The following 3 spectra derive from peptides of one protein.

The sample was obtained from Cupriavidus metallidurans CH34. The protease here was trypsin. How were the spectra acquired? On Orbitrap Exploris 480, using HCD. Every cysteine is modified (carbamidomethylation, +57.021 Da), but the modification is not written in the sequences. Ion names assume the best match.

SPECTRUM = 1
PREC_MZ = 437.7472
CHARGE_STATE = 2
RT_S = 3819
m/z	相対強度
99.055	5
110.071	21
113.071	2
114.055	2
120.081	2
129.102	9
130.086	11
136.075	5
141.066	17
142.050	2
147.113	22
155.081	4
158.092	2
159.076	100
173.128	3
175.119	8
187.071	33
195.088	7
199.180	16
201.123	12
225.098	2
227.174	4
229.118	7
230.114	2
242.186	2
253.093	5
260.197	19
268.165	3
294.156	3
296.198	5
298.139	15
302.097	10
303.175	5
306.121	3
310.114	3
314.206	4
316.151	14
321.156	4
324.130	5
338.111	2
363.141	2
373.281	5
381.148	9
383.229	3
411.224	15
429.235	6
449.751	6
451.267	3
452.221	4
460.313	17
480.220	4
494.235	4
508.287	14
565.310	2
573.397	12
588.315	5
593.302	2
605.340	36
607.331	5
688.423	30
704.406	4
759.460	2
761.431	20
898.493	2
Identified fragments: y1 +K = 147.113, y2 +I = 260.197, y3 +L = 373.281, y4 +S = 460.313, y5 +L = 573.397, y6 +D = 688.423, y7 +A = 759.460, b2 +DA = 187.071, b3 +D = 302.097, y1-H2O = 129.102, y1-NH3 = 130.086, y2-H2O = 242.186, a2 = 159.076, prec-NH3^2+ = 429.235, LS-CO internal = 173.128, LI-CO internal = 199.180, LS internal = 201.123, LI internal = 227.174, DL internal = 229.118, LSL-H2O internal = 296.198, DLS-H2O internal = 298.139, LSL internal = 314.206, DLS internal = 316.151
Candidates: {"DADLSLIK": "firm, 99%"}

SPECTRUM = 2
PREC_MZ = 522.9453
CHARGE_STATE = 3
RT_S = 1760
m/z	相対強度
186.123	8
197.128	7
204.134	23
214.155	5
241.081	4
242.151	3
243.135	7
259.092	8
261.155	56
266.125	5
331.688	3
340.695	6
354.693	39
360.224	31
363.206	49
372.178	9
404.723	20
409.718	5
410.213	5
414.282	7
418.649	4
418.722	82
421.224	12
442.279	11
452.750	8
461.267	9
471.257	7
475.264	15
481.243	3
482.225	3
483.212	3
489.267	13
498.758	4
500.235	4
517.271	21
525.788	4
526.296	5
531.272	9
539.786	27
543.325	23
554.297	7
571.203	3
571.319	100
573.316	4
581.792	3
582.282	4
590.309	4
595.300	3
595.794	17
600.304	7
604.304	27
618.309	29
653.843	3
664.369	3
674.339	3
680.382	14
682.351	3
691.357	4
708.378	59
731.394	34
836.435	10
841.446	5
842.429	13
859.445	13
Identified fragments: y2 +GK = 204.134, y3 +G = 261.155, y4 +V = 360.224, y5 +E = 489.267, y6 +E = 618.309, y7 +I = 731.394, y8 +Q = 859.445, y9^2+ +H = 498.758, b3^2+ +RLT = 186.123, b4 +A = 442.279, b5 +E = 571.319, b6 +H = 708.378, b6^2+ = 354.693, b7 +Q = 836.435, b7^2+ = 418.722, b8^2+ +I = 475.264, b9^2+ +E = 539.786, b10^2+ +E = 604.304, b11^2+ +V = 653.843, b12^2+ +G = 682.351, y5-H2O = 471.257, y6-H2O = 600.304, y8-H2O = 841.446, y8-NH3 = 842.429, y8-H2O^2+ = 421.224, b5-NH3 = 554.297, b6-NH3 = 691.357, b7-H2O^2+ = 409.718, b7-NH3^2+ = 410.213, b9-NH3^2+ = 531.272, b10-H2O^2+ = 595.300, b10-NH3^2+ = 595.794, a4 = 414.282, a5 = 543.325, a6 = 680.382, prec-NH3^3+ = 517.271, QI-CO internal = 214.155, EE-H2O internal = 241.081, QI internal = 242.151, IE internal = 243.135, EE internal = 259.092, HQ internal = 266.125, IEE internal = 372.178, QIEE internal = 500.235
Candidates: {"RLTAEHQIEEVGGK": "firm, 99%"}

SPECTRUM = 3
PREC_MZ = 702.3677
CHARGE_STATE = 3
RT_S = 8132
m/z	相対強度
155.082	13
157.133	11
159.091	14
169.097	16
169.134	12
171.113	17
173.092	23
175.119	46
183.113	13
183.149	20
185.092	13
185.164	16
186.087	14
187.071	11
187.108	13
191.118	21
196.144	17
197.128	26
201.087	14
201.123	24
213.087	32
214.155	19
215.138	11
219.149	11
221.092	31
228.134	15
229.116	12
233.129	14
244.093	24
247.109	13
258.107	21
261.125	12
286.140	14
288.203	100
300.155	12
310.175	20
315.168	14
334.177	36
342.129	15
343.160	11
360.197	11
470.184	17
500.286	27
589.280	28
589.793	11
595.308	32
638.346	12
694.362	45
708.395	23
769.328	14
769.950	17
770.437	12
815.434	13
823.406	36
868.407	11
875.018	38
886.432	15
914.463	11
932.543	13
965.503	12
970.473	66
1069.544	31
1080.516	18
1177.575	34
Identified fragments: y2 +YK = 310.175, y5 +ADV = 595.308, y6 +I = 708.395, y8 +EQ = 965.503, y9 +D = 1080.516, y10 +P = 1177.575, y10^2+ = 589.280, b3 +GAD = 244.093, b4 +V = 343.160, b8 = 815.434, b7-CH4SO = 638.346, a4 = 315.168
Candidates: {"GADVVM[+15.9949]ILLPDEQIADVYK": "firm, 99%"}

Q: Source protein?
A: Ketol-acid reductoisomerase (NADP(+)) (ilvC, Q1LPX7).

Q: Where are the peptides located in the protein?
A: DADLSLIK (8-15), GADVVMILLPDEQIADVYK (72-90), RLTAEHQIEEVGGK (306-319).

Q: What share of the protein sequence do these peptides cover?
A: 41 of 338 residues (12%).